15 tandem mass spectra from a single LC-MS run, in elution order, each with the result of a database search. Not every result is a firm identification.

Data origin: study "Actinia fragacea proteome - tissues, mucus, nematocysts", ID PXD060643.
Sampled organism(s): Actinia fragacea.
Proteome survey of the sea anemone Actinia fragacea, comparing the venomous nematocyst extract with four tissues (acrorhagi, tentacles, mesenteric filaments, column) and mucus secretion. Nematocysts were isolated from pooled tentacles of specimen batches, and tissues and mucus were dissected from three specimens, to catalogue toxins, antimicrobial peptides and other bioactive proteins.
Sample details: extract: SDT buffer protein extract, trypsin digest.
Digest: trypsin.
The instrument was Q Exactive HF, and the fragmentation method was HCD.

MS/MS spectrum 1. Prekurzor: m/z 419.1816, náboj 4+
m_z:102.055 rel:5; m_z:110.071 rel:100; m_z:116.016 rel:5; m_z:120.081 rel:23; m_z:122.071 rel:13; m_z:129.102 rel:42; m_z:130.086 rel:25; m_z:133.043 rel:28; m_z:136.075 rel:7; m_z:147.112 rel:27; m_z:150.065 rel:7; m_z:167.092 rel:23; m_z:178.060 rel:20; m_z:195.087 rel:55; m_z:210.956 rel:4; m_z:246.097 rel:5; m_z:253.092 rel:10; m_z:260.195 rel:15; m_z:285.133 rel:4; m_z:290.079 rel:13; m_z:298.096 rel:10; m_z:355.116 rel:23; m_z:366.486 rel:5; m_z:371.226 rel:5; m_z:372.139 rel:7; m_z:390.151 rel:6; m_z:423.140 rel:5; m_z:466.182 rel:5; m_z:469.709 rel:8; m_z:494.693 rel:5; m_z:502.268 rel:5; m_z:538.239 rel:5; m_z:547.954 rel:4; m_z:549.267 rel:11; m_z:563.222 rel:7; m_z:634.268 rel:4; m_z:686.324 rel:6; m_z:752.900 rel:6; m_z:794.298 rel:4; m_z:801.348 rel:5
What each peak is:
y1 +K	147.112
y2 +L	260.195
y4 +C[+57.0215]E	549.267
y5 +H	686.324
y6 +D	801.348
y7++ +H	469.709
y8++ +H	538.239
b2 +GH	195.087
b3 +C[+57.0215]	355.116
b3++	178.060
b8++	494.693
b9++ +H	563.222
y1-H2O	129.102
y1-NH3	130.086
y3-H2O	371.226
a2	167.092
internal-HD	253.092
internal-FH	285.133
internal-C[+57.0215]E	290.079
internal-HC[+57.0215]	298.096
internal-HHD	390.151
internal-PFHHD	634.268
imm(E)	102.055
imm(H)	110.071
imm(F)	120.081
imm(C(cam))	133.043
Shortlist:
1. GHC[+57.0215]PFHHDHC[+57.0215]ELK (0.99)
Formula: C71H100N24O20S2
Precursor error: -0.8 ppm
Explained intensity: 85%

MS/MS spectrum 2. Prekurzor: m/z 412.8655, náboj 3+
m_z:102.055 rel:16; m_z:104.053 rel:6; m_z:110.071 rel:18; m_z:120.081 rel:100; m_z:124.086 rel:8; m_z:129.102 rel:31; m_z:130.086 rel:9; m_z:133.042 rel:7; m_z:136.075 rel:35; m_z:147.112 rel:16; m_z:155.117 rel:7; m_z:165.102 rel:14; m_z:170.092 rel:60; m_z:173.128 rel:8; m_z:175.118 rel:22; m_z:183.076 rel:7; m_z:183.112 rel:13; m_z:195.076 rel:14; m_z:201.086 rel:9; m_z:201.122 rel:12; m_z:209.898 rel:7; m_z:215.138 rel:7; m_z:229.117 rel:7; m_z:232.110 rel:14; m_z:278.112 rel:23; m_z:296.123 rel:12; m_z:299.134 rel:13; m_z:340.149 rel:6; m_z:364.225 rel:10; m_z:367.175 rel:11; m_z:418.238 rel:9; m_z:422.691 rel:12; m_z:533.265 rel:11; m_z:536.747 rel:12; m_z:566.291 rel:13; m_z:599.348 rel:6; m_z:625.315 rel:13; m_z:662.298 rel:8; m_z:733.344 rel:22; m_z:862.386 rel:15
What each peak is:
y1 +R	175.118
y3 +KD	418.238
y4 +D	533.265
y6 +AE	733.344
y6++	367.175
y7 +E	862.386
y7-H2O++	422.691
y9-NH3++	536.747
imm(E)	102.055
imm(F)	120.081
Shortlist:
1. FQVEAEDKDR (0.99)
Formula: C52H81N15O20
Precursor error: -2.9 ppm
Explained intensity: 36%

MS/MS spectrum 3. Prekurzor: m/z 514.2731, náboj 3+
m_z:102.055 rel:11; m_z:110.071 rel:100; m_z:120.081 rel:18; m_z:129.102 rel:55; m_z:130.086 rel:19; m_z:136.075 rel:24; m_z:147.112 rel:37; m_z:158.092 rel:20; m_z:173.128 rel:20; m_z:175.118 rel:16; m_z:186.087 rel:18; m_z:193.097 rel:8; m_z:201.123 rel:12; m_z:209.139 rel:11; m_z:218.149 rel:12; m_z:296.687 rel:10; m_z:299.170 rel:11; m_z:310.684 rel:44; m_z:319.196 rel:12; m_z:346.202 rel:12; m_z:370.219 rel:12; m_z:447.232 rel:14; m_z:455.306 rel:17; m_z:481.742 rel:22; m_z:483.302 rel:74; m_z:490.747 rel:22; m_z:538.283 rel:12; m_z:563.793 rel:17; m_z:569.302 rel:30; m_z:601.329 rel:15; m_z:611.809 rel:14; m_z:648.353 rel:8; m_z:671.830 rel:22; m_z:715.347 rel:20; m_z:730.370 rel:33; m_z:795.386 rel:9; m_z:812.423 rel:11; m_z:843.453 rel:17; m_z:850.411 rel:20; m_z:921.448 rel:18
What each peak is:
y1 +K	147.112
y2 +A	218.149
y3 +T	319.196
y6 +SLE	648.353
y8 +SD	850.411
y9 +A	921.448
b3 +RNV	370.219
b4 +L	483.302
b5++ +H	310.684
b6++ +A	346.202
b8++ +SD	447.232
b9++ +S	490.747
b11++ +LE	611.809
y1-H2O	129.102
y1-NH3	130.086
y2-NH3	201.123
b9-H2O++	481.742
b10-H2O++	538.283
a4	455.306
imm(E)	102.055
imm(H)	110.071
Shortlist:
1. RNVLHASDSLETAK (0.99)
Formula: C64H109N21O23
Precursor error: -2.0 ppm
Explained intensity: 62%

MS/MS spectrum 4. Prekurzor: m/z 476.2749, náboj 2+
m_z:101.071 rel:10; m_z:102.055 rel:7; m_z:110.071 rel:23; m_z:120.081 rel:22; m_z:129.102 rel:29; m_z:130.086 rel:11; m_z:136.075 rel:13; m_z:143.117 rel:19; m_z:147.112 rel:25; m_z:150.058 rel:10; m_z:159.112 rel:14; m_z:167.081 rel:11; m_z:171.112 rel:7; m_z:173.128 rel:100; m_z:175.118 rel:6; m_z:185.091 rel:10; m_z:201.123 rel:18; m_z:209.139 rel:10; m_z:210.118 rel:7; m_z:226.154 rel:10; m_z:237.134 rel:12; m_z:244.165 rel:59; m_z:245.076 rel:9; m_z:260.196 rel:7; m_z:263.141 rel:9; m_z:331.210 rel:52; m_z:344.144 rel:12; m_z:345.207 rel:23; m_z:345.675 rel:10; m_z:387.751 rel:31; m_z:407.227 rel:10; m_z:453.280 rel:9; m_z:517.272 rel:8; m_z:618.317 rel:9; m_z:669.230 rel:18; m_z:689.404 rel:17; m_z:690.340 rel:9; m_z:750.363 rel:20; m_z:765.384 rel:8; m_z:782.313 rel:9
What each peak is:
y1 +M	150.058
y2 +I	263.141
b2 +HV	237.134
b7	689.404
b7++	345.207
a2	209.139
imm(H)	110.071
Shortlist:
1. HVKPGGIIM (0.40)

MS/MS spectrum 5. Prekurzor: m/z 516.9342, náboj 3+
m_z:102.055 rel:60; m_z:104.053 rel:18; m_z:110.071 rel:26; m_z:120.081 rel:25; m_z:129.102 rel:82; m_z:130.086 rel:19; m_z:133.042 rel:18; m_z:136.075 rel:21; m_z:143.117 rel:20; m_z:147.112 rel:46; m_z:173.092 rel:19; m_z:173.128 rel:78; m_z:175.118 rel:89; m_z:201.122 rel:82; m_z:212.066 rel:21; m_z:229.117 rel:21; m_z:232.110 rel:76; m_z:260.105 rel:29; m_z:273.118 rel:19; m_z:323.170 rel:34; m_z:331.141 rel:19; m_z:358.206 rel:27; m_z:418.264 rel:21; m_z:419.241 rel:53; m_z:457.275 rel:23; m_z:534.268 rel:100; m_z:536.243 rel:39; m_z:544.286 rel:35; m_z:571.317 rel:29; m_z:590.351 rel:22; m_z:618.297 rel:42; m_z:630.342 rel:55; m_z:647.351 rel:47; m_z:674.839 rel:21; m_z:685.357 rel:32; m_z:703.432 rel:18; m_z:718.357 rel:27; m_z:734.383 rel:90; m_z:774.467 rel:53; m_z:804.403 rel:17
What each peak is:
y1 +K	147.112
y4 +GTL	418.264
y6 +PN[+0.9840]	630.342
y11++	618.297
y12++ +L	674.839
y13++ +S	718.357
b2 +IS	201.122
y1-H2O	129.102
y1-NH3	130.086
a2	173.128
imm(E)	102.055
imm(C(cam))	133.042
Shortlist:
1. ISLSEC[+57.0215]TKPN[+0.9840]GTLK (0.85)
Formula: C65H113N17O24S
Precursor error: -3.7 ppm
Explained intensity: 35%
Further peaks fit a co-eluting peptide: KGTAVNNESIDIMR (3+, m/z 516.60): y1 175.118, b4 358.206, y3 419.241, b5 457.275, y4 534.268, b6 571.317, y5 647.351, b7 685.357, y6 734.383

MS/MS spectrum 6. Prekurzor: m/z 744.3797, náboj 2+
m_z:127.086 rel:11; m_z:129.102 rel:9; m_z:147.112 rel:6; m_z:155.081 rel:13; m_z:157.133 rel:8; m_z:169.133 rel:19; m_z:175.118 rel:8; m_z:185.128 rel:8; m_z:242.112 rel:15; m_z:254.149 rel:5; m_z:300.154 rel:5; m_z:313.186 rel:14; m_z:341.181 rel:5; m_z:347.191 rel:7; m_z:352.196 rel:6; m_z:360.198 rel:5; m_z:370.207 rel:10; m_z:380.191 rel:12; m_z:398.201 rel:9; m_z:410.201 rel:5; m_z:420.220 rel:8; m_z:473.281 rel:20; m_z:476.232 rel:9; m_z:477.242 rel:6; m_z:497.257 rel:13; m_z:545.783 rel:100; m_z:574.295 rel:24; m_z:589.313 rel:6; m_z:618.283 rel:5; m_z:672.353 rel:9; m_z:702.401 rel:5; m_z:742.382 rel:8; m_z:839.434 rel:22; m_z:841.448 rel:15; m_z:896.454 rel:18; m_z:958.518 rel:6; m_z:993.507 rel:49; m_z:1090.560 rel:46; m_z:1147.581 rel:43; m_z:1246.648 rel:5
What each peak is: nothing assigned
Shortlist: no peptide assigned

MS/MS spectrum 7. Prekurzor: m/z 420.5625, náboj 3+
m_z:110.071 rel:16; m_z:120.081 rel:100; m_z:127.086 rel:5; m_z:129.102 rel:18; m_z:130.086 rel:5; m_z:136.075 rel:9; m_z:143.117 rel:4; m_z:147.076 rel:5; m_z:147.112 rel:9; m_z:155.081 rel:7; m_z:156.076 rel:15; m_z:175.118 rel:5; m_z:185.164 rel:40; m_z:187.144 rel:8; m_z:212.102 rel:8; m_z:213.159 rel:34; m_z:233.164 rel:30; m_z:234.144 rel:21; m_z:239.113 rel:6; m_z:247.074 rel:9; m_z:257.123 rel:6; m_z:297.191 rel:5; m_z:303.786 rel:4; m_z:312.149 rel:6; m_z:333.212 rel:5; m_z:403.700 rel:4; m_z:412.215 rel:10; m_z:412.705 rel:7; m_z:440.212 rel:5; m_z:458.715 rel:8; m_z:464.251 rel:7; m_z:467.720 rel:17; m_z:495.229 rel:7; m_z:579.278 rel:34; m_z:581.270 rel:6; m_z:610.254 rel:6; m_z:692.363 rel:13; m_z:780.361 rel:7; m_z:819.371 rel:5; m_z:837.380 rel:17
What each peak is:
y1 +H	156.076
y2 +T	257.123
y4 +TH	495.229
y5 +D	610.254
y7 +GI	780.361
y8 +G	837.380
y9++ +P	467.720
y9+++	312.149
b2 +LV	213.159
y2-H2O	239.113
y8-H2O	819.371
y9-H2O++	458.715
a2	185.164
internal-PGG	212.102
internal-PGGID	440.212
imm(H)	110.071
Shortlist:
1. LVIPGGIDTHTH (0.99)
Formula: C56H90N16O17
Precursor error: -1.0 ppm
Explained intensity: 38%

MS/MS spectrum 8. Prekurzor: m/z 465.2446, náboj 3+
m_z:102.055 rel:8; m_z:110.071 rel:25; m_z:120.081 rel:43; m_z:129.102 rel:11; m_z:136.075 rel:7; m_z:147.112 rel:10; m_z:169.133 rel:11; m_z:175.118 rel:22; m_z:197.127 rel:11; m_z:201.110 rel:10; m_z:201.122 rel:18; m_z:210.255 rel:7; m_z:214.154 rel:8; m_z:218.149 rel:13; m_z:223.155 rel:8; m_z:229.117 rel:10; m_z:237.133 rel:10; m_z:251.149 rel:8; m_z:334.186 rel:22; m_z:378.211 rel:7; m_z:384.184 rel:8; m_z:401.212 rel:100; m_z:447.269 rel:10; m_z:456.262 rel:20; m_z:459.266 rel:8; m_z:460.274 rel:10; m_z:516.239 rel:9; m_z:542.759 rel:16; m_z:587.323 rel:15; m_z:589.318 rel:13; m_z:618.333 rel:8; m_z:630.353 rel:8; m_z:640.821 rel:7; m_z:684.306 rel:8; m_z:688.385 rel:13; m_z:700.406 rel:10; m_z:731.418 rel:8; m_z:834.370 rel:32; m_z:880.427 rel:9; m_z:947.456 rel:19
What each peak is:
y1 +R	175.118
y3 +PE	401.212
y3++	201.110
y4 +D	516.239
y7 +GNF	834.370
y8 +I	947.456
y9++ +H	542.759
y11++ +PV	640.821
b4	447.269
b7 +IGN	731.418
y3-NH3	384.184
internal-PV-CO	169.133
internal-PV	197.127
internal-HI-CO	223.155
internal-VH	237.133
internal-HI	251.149
internal-PVH	334.186
internal-PVHIGN	618.333
imm(E)	102.055
imm(H)	110.071
imm(F)	120.081
Shortlist:
1. LPVHIGNFDPER (0.99)
Formula: C63H96N18O18
Precursor error: -2.2 ppm
Explained intensity: 66%

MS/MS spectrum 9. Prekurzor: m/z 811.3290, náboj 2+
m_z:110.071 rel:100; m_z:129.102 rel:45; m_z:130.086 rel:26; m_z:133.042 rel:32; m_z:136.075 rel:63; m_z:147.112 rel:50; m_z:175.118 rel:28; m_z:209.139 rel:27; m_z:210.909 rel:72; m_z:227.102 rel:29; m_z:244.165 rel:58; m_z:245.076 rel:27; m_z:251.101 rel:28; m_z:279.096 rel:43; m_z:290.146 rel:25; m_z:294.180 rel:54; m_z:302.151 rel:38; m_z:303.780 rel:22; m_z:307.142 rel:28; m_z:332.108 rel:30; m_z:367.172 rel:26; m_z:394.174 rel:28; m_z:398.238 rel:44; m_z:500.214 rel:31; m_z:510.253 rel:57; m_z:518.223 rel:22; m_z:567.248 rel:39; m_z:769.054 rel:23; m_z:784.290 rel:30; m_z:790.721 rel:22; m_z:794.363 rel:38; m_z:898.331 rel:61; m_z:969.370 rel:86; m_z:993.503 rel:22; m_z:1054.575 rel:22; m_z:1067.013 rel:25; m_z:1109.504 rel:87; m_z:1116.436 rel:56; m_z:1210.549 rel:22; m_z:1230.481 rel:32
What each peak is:
y1 +K	147.112
y2 +C[+57.0215]	307.142
y3 +S	394.174
y6 +TC[+57.0215]E	784.290
y7 +N	898.331
y8 +A	969.370
y9 +F	1116.436
y10 +N	1230.481
b2 +YD	279.096
y1-H2O	129.102
y1-NH3	130.086
a2	251.101
imm(C(cam))	133.042
imm(Y)	136.075
Shortlist:
1. YDLNFANTC[+57.0215]ESC[+57.0215]K (0.99)
Formula: C67H100N18O25S2
Precursor error: -7.0 ppm
Explained intensity: 38%

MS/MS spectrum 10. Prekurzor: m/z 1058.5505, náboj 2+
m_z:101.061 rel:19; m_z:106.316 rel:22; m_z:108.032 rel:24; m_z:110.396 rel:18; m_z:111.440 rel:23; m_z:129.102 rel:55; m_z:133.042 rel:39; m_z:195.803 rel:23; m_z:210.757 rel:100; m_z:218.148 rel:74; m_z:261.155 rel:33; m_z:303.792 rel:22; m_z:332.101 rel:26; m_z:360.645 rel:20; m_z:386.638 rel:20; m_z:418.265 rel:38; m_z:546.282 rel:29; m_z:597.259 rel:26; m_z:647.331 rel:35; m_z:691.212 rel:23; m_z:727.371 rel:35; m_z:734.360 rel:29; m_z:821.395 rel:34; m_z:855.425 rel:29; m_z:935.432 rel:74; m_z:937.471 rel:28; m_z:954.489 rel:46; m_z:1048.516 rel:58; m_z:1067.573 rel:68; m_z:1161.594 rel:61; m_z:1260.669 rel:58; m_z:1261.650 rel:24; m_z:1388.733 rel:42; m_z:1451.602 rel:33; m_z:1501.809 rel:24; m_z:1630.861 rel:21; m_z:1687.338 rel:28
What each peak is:
y2 +AK	218.148
y4 +SI	418.265
y6 +ND	647.331
y7 +S	734.360
y8 +S	821.395
y9 +N	935.432
y10 +L	1048.516
y11 +L	1161.594
y12 +V	1260.669
y13 +Q	1388.733
y14 +L	1501.809
y15 +E	1630.861
b6	727.371
b7 +Q	855.425
b8 +V	954.489
b9 +L	1067.573
y1-H2O	129.102
b5-NH3	597.259
b8-NH3	937.471
Shortlist:
1. KNNQELQVLLNSSNDSIAK at M+1 (0.99)
Formula: C88H151N27O33
Explained intensity: 61%

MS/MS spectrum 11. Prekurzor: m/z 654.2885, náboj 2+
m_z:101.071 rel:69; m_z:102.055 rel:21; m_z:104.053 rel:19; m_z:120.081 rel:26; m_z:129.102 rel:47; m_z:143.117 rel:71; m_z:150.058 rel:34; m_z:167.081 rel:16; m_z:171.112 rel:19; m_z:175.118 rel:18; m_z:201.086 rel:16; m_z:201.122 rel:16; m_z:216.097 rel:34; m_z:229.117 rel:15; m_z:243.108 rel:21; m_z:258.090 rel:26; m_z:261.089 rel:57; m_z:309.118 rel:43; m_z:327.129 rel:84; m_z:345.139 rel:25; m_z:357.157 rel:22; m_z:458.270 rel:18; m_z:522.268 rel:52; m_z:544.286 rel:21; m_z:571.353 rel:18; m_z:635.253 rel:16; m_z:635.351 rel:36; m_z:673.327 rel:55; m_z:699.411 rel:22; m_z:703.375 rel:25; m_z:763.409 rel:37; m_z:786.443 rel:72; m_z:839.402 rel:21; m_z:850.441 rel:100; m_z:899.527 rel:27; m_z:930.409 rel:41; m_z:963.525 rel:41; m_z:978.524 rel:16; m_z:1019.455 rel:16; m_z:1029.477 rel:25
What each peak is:
y1 +M	150.058
y5	635.253
b5	544.286
b6 +E	673.327
b8 +PC[+57.0215]	930.409
b9 +V	1029.477
y2-H2O	261.089
imm(E)	102.055
imm(M)	104.053
Shortlist:
1. KTAGWEPC[+57.0215]VEM (0.99)
Formula: C56H86N14O18S2
Precursor error: -4.7 ppm
Explained intensity: 21%

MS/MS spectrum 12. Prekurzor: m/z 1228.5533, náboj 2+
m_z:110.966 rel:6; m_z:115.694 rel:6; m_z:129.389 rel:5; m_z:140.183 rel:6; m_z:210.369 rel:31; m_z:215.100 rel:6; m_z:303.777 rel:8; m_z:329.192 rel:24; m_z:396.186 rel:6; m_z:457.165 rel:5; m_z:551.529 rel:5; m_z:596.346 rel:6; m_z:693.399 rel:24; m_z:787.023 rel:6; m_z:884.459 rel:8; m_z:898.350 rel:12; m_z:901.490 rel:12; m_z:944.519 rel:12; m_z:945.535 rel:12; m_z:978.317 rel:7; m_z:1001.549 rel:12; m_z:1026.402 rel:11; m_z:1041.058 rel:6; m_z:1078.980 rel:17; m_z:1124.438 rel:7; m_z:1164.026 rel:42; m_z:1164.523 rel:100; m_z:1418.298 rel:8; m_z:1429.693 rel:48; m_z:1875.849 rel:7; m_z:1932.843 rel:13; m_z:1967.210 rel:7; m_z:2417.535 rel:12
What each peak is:
y3 +PGR	329.192
y6 +PGL	596.346
y7 +P	693.399
y10 +PPG	944.519
y11 +G	1001.549
y15	1429.693
y22++	1078.980
y24++ +P[+15.9949]G	1164.026
b5	396.186
b11	1026.402
y24++ isotope	1164.523
Shortlist:
1. GAP[+15.9949]GPQGPC[+57.0215]GMPGNC[+57.0215]GPPGPPGLPGR at M+1 (0.90)
Formula: C102H159N33O32S3
Explained intensity: 61%

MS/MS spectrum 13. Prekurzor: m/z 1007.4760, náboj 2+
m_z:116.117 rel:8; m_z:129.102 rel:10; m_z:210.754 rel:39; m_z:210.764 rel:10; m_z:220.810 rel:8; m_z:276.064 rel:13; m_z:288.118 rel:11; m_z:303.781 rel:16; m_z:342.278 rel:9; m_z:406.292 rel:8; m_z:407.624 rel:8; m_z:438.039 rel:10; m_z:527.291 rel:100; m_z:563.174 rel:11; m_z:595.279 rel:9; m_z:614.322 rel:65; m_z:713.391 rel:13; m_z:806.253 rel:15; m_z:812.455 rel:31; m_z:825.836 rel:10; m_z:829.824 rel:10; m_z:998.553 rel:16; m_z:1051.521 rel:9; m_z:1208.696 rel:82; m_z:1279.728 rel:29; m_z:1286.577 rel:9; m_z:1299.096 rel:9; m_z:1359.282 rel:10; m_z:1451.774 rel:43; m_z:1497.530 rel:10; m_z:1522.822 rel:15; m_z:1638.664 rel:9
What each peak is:
y5	527.291
y6 +S	614.322
y7 +V	713.391
y8 +V	812.455
y10 +SV	998.553
y12 +PL	1208.696
y13 +A	1279.728
y15 +GD	1451.774
y16 +A	1522.822
b2 +DC[+57.0215]	276.064
b5 +SEA	563.174
b8 +GDA	806.253
internal-SEA	288.118
Shortlist:
1. DC[+57.0215]SEAGDAPLSVVVSPPTGR (0.99)
Formula: C83H136N24O32S
Precursor error: -4.9 ppm
Explained intensity: 68%

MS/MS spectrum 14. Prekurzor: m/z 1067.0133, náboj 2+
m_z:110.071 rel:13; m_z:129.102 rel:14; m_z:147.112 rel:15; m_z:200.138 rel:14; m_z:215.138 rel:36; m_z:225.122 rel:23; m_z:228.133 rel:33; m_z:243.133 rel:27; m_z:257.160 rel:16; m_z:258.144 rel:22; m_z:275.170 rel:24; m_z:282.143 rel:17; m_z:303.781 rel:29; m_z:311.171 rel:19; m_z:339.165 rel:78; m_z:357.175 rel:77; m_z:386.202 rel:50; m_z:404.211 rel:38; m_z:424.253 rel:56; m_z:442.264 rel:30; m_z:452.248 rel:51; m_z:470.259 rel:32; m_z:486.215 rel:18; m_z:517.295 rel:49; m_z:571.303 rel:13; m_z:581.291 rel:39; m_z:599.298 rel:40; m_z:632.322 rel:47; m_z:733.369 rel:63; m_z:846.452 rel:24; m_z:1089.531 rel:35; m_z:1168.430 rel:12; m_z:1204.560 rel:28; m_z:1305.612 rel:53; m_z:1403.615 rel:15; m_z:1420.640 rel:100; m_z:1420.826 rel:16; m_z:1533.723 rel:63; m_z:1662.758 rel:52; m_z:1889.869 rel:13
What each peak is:
y1 +K	147.112
y2 +Q	275.170
y3 +E	404.211
y4 +I	517.295
y5 +N[+0.9840]	632.322
y6 +T	733.369
y7 +L	846.452
y9 +DQ	1089.531
y10 +D	1204.560
y11 +T	1305.612
y12 +D	1420.640
y13 +L	1533.723
y14 +E	1662.758
y17 +GGL	1889.869
b2 +EL	243.133
b4 +GG	357.175
b5 +L	470.259
b6 +E	599.298
y1-H2O	129.102
y2-H2O	257.160
y2-NH3	258.144
y3-H2O	386.202
y12-NH3	1403.615
b2-H2O	225.122
b3-H2O	282.143
b4-H2O	339.165
b5-H2O	452.248
b6-H2O	581.291
a2	215.138
a5	442.264
a6	571.303
internal-LGG	228.133
internal-N[+0.9840]IEQ	486.215
Shortlist:
1. ELGGLELDTDDQLTN[+0.9840]IEQK at M+1 (0.90)
Formula: C89H146N22O38
Explained intensity: 89%

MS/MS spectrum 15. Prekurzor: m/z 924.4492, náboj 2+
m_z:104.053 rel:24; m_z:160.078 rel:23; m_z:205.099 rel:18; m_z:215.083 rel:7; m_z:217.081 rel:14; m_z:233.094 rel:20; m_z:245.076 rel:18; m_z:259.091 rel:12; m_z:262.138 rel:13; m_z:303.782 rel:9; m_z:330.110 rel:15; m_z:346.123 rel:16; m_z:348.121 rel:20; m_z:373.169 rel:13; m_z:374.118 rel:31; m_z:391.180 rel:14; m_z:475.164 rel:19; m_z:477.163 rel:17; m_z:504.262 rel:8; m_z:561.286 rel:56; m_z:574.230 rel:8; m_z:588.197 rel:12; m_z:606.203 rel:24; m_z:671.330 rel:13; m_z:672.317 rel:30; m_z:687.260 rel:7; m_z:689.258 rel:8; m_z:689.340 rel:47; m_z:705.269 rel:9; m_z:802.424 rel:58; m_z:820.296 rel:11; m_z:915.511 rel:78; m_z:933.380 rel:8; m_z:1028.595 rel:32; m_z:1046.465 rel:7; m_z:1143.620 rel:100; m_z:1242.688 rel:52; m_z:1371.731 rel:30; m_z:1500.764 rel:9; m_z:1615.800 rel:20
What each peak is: nothing assigned
Shortlist: none found